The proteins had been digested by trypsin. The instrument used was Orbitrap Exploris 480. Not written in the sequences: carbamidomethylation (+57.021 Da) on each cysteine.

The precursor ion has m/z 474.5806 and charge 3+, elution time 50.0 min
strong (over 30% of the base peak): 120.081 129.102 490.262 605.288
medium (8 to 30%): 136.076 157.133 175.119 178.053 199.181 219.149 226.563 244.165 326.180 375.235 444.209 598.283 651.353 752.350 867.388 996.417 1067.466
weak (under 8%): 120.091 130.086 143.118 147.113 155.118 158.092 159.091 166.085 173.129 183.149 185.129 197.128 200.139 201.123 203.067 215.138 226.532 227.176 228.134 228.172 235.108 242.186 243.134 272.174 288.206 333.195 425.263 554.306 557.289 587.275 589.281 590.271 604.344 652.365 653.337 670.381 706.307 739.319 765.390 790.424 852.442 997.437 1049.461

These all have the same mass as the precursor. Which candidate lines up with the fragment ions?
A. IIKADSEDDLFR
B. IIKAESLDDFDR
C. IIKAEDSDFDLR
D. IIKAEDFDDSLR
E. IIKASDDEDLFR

Best fit: D
Match counts for b and y ions: 5 for A, 6 for B, 9 for C, 12 for D and 5 for E.

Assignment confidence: confident
What each peak is:
* 120.081 = F immonium
* 605.288 = y5
* 490.262 = y4
* 1067.466 = y9
* 375.235 = y3
* 199.181 = a2
* 175.119 = y1
* 598.283 = y10++
* 752.350 = y6
* 444.209 = KAED internal
* 867.388 = y7
* 996.417 = y8
* 670.381 = b6
* 158.092 = y1-NH3
* 288.206 = y2
* 227.176 = b2
* 1049.461 = y9-H2O
* 201.123 = SL internal
* 652.365 = b6-H2O
* 587.275 = y5-H2O
* 589.281 = y10-H2O++
* 242.186 = IK internal
* 173.129 = SL-CO internal
* 203.067 = DS internal
* 200.139 = KA internal